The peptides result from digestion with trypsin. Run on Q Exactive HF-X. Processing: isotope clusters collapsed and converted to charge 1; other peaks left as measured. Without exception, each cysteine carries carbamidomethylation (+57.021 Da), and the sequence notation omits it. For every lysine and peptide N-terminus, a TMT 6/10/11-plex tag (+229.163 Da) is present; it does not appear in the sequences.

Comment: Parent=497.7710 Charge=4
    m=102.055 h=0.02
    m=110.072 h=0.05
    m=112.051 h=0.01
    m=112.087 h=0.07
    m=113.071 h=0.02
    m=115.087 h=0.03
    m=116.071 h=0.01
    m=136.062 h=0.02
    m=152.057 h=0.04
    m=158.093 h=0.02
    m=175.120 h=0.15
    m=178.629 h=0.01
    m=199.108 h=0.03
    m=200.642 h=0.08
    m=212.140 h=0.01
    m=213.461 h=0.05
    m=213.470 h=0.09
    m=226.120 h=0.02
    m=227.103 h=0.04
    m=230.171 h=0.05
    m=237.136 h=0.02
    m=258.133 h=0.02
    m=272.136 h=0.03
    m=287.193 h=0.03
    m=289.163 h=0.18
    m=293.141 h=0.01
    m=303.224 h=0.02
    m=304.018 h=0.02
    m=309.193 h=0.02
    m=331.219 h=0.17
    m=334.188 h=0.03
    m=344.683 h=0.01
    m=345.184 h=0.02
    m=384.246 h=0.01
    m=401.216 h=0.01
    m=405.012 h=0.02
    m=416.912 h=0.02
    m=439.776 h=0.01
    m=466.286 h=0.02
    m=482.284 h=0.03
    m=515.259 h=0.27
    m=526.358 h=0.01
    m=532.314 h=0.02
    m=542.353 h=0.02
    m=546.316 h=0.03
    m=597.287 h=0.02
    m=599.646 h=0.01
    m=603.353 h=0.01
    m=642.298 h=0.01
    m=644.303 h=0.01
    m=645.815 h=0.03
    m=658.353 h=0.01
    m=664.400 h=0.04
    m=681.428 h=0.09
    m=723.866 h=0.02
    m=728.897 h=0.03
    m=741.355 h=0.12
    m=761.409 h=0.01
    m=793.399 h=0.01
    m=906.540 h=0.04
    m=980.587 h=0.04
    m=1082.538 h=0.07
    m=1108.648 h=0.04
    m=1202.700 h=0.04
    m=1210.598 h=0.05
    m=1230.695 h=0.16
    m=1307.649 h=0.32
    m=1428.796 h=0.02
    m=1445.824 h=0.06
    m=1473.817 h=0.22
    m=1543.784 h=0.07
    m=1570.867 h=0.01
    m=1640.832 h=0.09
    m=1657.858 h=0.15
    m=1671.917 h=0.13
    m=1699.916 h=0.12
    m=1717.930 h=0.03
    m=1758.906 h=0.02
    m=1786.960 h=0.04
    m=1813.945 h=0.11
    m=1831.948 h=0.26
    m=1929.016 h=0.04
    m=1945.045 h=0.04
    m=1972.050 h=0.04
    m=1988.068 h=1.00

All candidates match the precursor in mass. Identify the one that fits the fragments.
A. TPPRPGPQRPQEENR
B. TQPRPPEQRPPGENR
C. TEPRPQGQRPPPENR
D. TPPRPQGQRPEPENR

D fits best.

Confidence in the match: firm
Assigned peaks: {"102.055": "immonium E", "112.087": "immonium R-NH3", "158.093": "y1-NH3", "175.120": "y1", "199.108": "internal-PE-CO", "226.120": "internal-PQ", "227.103": "internal-PE", "230.171": "cleaved tag", "258.133": "y4++", "272.136": "y2-NH3", "289.163": "y2", "303.224": "a1", "331.219": "b1", "482.284": "b7++", "515.259": "y4", "546.316": "b8++", "597.287": "y10-NH3++", "644.303": "y5", "645.815": "y11-NH3++", "664.400": "b4-NH3", "681.428": "b4", "723.866": "y12-NH3++", "728.897": "b11-NH3++", "741.355": "y6", "906.540": "b6", "1082.538": "y9", "1210.598": "y10", "1230.695": "b9-NH3", "1307.649": "y11", "1445.824": "a11", "1473.817": "b11", "1543.784": "y13-NH3", "1570.867": "b12", "1640.832": "y14-NH3", "1657.858": "y14", "1671.917": "a13", "1699.916": "b13", "1813.945": "b14", "1988.068": "parent"}